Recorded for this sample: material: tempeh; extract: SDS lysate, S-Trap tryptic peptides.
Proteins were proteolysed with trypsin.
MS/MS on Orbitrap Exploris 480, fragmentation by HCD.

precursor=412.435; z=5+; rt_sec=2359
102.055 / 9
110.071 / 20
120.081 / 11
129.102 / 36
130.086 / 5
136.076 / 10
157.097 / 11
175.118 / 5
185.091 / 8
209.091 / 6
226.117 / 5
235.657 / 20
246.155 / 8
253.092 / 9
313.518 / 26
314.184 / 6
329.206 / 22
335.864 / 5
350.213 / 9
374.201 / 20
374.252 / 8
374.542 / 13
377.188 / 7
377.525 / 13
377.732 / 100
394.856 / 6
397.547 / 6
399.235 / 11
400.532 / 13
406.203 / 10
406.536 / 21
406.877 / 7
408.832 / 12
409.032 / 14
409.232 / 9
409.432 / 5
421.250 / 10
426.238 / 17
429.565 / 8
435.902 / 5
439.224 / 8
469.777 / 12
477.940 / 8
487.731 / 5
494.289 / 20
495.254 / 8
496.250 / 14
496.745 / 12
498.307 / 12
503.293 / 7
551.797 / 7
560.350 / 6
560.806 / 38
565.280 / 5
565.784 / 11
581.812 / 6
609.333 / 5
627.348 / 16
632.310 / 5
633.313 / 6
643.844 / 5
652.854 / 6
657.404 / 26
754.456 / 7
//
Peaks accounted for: Imm-E = 102.055, Imm-H = 110.071, int(PS-CO) = 157.097, y1 = 175.118, int(PS) = 185.091, y2 = 246.155, int(HD) = 253.092, y9+++ = 313.518, y6++ = 329.206, b8+++ = 335.864, b9+++ = 374.201, y3 = 374.252, y7++ = 377.732, y11+++ = 397.547, b3 = 399.235, parent-H2O^5 = 408.832, parent-NH3^5 = 409.032, parent-NH3^5 13C = 409.232, parent-NH3^5 13C2 = 409.432, y8++ = 421.250, y9++ = 469.777, y13+++ = 477.940, b8-H2O++ = 494.289, b4 = 498.307, b8++ = 503.293, b9-H2O++ = 551.797, y5 = 560.350, b9++ = 560.806, b10++ = 609.333, b5 = 627.348, b11-H2O++ = 643.844, b11++ = 652.854, y6 = 657.404, y7 = 754.456
Shortlist:
* LREVELKHDPSPPSVKAR [99%]
Theoretical neutral mass: 2057.1382 Da | Bonds covered: 13 of 17 | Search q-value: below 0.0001 | Residues whose order the peaks leave open: L1-E3, L6-K7, S14-V15